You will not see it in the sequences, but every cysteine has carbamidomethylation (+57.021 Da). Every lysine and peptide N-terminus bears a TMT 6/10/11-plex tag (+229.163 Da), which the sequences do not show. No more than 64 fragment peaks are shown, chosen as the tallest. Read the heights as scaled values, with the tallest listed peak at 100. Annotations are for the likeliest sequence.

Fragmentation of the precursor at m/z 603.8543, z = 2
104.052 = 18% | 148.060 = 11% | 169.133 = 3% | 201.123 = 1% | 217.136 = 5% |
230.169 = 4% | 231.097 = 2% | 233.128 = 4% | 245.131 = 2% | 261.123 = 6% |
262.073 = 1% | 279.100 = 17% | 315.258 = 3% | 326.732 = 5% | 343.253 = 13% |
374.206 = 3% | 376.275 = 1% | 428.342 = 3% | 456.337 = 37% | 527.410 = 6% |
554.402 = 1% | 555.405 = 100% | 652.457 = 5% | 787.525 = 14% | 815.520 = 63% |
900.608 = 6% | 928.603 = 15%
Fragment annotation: 148.06 -> y1 +E | 279.10 -> y2 +M | 343.25 -> b1 +L | 456.34 -> b2 +L | 555.41 -> b3 +V | 652.46 -> b4 +P | 815.52 -> b5 +Y | 928.60 -> b6 +L | 315.26 -> a1 | 428.34 -> a2 | 527.41 -> a3 | 787.53 -> a5 | 900.61 -> a6 | 217.14 -> LM-CO internal | 233.13 -> PY-CO internal | 245.13 -> LM internal | 261.12 -> PY internal | 374.21 -> PYL internal | 104.05 -> imm. M | 230.17 -> tag ion
Candidates, best first:
#1 LLVPYLME (prob. 99%)
Formula: C55[13C]4H96N9[15N]O14S; Monoisotopic mass: 1205.6933 Da; Error: +0.6 ppm; Intensity explained: 96%; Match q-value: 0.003; Organism: Felis catus; Order not fixed by the main ion series: none

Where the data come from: Sample source (organism): Felis catus. The sample: material: kidney cortex. Proteins were proteolysed with trypsin. The mass spectrometer used for acquisition was Orbitrap Fusion Lumos.